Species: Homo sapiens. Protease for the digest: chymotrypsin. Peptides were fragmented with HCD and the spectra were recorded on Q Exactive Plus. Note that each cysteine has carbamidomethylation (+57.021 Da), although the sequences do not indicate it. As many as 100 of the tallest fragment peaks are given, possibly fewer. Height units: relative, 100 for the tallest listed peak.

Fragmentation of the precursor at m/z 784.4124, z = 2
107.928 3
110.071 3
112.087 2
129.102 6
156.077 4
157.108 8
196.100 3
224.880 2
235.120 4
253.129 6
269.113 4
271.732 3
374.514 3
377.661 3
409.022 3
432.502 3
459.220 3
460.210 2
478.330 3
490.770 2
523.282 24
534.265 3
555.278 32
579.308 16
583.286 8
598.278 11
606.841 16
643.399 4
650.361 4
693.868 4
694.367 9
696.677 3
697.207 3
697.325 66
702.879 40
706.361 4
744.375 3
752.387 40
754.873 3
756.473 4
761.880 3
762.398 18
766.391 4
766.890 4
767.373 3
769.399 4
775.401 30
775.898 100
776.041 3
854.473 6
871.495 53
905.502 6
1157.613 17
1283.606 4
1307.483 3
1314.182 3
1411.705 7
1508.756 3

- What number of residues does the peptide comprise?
  14 residues.

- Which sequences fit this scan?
  RKVTGTLDANRSSY [secure]

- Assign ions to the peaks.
  Imm-R-NH3 112.087 | y(2)+ 269.113 | b(11)++ 606.841 | b(6)+ 643.399 | b(12)++ 650.361 | b(13)++ 693.868 | y(6)+ 697.325 | y(13)++ 706.361 | b(7)+ 756.473 | parent-H2O++ 775.401 | parent-NH3++ 775.898 | b(8)-NH3+ 854.473 | b(8)+ 871.495 | y(12)+ 1283.606 | y(13)+ 1411.705

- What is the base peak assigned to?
  mz=775.898; ion=parent-NH3++; description=the whole peptide after loss of ammonia

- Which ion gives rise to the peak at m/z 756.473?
  At m/z 756.473 the ion is b(7)+, which denotes the first 7 residues (RKVTGTL), charge 1+.

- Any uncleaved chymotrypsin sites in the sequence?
  Missed cleavage count: 1; located after L7.